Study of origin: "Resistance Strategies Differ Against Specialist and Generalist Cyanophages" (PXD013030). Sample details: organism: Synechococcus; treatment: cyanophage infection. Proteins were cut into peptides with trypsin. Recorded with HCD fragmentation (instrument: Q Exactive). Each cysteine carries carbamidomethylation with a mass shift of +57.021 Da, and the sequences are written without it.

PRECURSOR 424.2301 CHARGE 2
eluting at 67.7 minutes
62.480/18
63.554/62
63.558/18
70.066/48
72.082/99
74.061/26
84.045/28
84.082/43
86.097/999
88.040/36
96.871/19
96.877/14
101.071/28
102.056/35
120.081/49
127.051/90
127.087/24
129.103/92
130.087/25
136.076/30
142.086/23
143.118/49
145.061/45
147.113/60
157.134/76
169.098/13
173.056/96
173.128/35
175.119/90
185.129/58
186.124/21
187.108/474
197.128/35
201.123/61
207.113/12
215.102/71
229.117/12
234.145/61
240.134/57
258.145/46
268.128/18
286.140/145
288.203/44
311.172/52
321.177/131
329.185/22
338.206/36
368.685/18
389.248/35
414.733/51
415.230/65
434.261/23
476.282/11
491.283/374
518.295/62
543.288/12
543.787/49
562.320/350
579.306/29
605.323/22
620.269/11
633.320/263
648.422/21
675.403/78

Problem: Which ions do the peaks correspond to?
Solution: 147.113 = y(1) | 234.145 = y(2) | 321.177 = y(3) | 434.261 = y(4) | 491.283 = y(5) | 562.320 = y(6) | 675.403 = y(7) | 338.206 = y(7)^2 | 173.056 = b(2) | 286.140 = b(3) | 129.103 = y(1)-H2O | 130.087 = y(1)-NH3 | 268.128 = b(3)-H2O | 145.061 = a(2) | 258.145 = a(3) | 157.134 = int. LA-CO | 173.128 = int. IS-CO | 185.129 = int. LA | 201.123 = int. IS | 229.117 = int. DL | 329.185 = int. AGIS | 84.082 = imm K-NH3 | 86.097 = imm L/I | 88.040 = imm D

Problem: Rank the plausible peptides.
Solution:
* GDLAGISSK [99%]

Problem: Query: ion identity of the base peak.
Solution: Peak at m/z 86.097, assigned imm L/I: the immonium ion of leucine or isoleucine.

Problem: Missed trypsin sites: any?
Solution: No missed cleavages.

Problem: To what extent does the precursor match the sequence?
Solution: Theory gives m/z 424.2296; the error is then +1.1 ppm.

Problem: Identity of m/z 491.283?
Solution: The annotation at m/z 491.283 is y(5), which stands for the last 5 residues (GISSK), charge 1+.